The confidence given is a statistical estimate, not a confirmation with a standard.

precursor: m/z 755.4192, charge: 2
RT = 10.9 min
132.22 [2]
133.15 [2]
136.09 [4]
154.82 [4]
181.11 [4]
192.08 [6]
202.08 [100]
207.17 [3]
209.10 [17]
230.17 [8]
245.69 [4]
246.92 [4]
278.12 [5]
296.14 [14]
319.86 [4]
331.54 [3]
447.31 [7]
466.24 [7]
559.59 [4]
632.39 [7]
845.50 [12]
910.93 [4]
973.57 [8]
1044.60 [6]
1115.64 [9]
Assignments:
- y_2 +AK(+229.16), 447.31
- y_4 +NA, 632.39
- y_7 +GGV, 845.50
- y_8 +Q, 973.57
- y_9 +A, 1044.60
- y_10 +A, 1115.64
- b_2 +AH, 209.10
- b_3 +S, 296.14
- b_5 +VA, 466.24
- b_3-H2O, 278.12
- a_2, 181.11
- tag ion, 230.17
Match: AHSVAAQGGVNAAK(+229.16)
Certainty: 99%
Monoisotopic mass: 1508.8262 Da
Precursor mass error: -1.6 ppm
Matched intensity: 42%
Cleavages seen: 8 of 13
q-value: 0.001
Neutral mass: 1508.824 Da

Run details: Origin (species): Chryseobacterium sp. P567. Recorded for this sample: strain: WX1; material: cells; time: 24 h; medium: doxycycline degradation medium. Proteins were cut into peptides with trypsin. Peptides were fragmented with HCD and the spectra were recorded on Orbitrap Exploris 480.